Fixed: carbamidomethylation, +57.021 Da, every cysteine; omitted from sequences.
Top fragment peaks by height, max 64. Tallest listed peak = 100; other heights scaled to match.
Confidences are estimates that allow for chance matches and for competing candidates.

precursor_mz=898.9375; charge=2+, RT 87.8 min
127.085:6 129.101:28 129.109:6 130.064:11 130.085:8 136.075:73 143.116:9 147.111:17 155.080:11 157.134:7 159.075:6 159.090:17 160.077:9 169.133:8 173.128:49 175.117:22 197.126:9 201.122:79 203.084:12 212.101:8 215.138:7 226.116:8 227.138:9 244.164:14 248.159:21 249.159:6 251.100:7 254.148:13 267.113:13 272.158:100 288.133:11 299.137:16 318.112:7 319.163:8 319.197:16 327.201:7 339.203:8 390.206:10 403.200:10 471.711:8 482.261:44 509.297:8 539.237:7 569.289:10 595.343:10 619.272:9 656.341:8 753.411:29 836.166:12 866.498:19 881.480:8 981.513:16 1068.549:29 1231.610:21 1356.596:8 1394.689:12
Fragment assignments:
147.11 → y1 +K
248.16 → y2 +T
319.20 → y3 +A
482.26 → y4 +Y
595.34 → y5 +I
753.41 → y7 +GT
866.50 → y8 +L
981.51 → y9 +N[Deamidated]
1068.55 → y10 +S
1231.61 → y11 +Y
1394.69 → y12 +Y
201.12 → b2 +SL
272.16 → b3 +A
403.20 → b4 +M
129.10 → y1-18
130.09 → y1-17
254.15 → b3-18
173.13 → a2
244.16 → a3
159.08 → internal GT
197.13 → internal TI-18
203.08 → internal AM
215.14 → internal TI
251.10 → internal YS
136.08 → imm Y
Proposed sequence: SLAMYYSN[Deamidated]LGTIYATK
Probability: 99%
Other contenders: none in contention
Modified residues: deamidation on N8
Monoisotopic mass: 1795.8702 Da
Explained intensity: 69%
Bond coverage: 13 of 15
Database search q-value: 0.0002
Source protein: Uncharacterized protein (NITMOv2_3620, A0A0K2GHC3)
Position in protein: 84-99
Taxon: Nitrospira moscoviensis

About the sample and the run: Sample origin: Nitrospira moscoviensis. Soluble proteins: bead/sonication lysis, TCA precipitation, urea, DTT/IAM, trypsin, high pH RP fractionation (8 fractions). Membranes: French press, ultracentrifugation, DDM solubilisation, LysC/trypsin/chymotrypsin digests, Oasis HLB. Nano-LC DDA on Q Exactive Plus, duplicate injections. Experimental condition: run type: fraction series; strain: M-1; genome: NZ_CP011801.1; material: cells; medium: NOB mineral salts medium with nitrite; setting: membrane bioreactor, steady state; extract: soluble protein fraction, high pH reversed-phase fractionated; fraction: high pH fraction 6. Proteins were cut into peptides with trypsin.